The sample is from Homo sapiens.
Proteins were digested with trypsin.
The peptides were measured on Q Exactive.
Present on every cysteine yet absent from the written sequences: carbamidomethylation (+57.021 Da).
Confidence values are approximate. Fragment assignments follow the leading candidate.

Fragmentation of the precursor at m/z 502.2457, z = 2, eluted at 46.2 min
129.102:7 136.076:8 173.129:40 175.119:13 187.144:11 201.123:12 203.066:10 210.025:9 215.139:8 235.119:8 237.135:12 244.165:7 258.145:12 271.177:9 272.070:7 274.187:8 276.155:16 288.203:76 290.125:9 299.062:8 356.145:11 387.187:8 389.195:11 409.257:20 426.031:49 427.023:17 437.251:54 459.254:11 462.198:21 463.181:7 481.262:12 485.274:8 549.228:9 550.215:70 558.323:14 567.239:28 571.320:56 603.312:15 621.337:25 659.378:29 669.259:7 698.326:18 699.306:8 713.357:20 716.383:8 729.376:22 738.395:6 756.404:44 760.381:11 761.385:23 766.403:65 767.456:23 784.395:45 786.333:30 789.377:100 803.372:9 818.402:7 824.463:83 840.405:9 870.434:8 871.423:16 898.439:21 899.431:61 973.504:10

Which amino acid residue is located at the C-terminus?
That is serine (S).

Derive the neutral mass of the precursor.
It comes to 1002.477 Da, via (m/z − 1.00728) × 2.

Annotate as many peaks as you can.
136.076 is imm. Y, 173.129 is a2, 201.123 is b2, 203.066 is y2-NH3, 409.257 is a4, 437.251 is b4, 462.198 is int(PSYN), 549.228 is y5-H2O, 550.215 is y5-NH3, 567.239 is y5, 621.337 is b6, 756.404 is a7, 766.403 is b7-H2O, 784.395 is b7, 786.333 is y7-NH3, 803.372 is y7, 898.439 is b8, 899.431 is y8-NH3

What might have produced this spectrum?
SIVHPSYNS
ID confidence: probable
Other candidates: -

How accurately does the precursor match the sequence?
The m/z calculates to 502.2458, so the error is -0.2 ppm.

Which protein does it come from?
Serine protease 1 (PRSS1, P00760, Bos taurus), residues 93 to 101.

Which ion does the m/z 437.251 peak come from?
The peak at m/z 437.251 is b4: the first 4 residues (SIVH), charge 1+.